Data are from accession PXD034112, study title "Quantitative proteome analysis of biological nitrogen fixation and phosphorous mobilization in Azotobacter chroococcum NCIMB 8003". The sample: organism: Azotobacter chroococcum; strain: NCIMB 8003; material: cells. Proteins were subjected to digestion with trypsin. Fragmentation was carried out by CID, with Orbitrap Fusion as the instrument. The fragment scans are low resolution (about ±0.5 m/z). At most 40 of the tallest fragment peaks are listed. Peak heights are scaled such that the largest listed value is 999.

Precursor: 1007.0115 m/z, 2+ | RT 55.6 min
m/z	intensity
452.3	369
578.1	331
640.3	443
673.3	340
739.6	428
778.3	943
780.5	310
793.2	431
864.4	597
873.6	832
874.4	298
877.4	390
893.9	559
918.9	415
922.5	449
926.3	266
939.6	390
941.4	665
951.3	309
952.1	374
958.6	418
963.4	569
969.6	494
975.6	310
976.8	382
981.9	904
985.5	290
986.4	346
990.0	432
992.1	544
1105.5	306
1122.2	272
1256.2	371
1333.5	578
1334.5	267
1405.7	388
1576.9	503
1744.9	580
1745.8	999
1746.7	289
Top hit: HMPDKAIDVIDEAGAFQR
Assignment confidence: good, 90%
Molecular formula: C87H137N25O28S; Calculated monoisotopic mass: 2011.9786 Da; Mass error: +14.8 ppm; Share of listed intensity explained: 19%; Backbone bonds with an ion: 6 of 17; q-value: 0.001
Peak labels: 578.1 is y5, 778.3 is y7, 793.2 is b7, 1105.5 is y10, 1333.5 is y12, 1334.5 is y12 isotope, 1744.9 is y16